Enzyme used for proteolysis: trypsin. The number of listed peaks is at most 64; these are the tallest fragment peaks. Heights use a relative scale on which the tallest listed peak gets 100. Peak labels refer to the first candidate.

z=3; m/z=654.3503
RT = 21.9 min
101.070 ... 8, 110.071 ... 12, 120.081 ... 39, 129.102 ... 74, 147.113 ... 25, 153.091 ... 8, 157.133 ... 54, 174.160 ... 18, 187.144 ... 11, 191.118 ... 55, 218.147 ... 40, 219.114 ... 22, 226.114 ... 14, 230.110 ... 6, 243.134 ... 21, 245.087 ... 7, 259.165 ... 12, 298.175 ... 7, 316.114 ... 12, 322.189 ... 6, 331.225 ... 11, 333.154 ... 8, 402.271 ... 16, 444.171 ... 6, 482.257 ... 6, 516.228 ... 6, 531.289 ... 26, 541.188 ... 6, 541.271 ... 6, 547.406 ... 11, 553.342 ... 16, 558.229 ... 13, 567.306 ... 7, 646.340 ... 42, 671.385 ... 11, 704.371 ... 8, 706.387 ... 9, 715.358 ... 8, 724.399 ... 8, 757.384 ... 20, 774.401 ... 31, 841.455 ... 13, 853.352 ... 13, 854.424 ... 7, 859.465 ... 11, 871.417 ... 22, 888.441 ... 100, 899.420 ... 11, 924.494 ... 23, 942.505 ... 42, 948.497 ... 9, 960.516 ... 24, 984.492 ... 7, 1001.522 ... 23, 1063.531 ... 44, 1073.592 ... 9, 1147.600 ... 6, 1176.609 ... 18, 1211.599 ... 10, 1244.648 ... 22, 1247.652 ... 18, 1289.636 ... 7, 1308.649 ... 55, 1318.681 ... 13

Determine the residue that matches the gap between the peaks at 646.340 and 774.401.
Between the peaks lies a gap of 128.061, matching glutamine (Q), for which the residue mass is 128.059.

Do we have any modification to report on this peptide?
No, nothing to report.

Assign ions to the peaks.
147.11 is y1 +K, 218.15 is y2 +A, 402.27 is y4 +AI, 646.34 is y6 +DE, 774.40 is y7 +Q, 888.44 is y8 +N, 1001.52 is y9 +L, 219.11 is b2 +AF, 333.15 is b3 +N, 671.39 is b6 +KPL, 859.47 is b8 +ST, 960.52 is b9 +T, 1073.59 is b10 +L, 129.10 is y1-18, 871.42 is y8-17, 984.49 is y9-17, 541.27 is b5-17, 841.46 is b8-18, 942.51 is b9-18, 191.12 is a2, 298.18 is internal-PLS, 316.11 is internal-DEA, 444.17 is internal-QDEA, 101.07 is immonium Q, 120.08 is immonium F

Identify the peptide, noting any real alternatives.
AFNKPLSTTLNQDEAIAK (very high, 99%)

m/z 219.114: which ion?
You are looking at b2 at m/z 219.114, which corresponds to the first 2 residues (AF), charge 1+.

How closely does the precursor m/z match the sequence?
The deviation from the calculated m/z of 654.3495 is +1.3 ppm.

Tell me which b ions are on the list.
b2, b3, b6, b8, b9 and b10.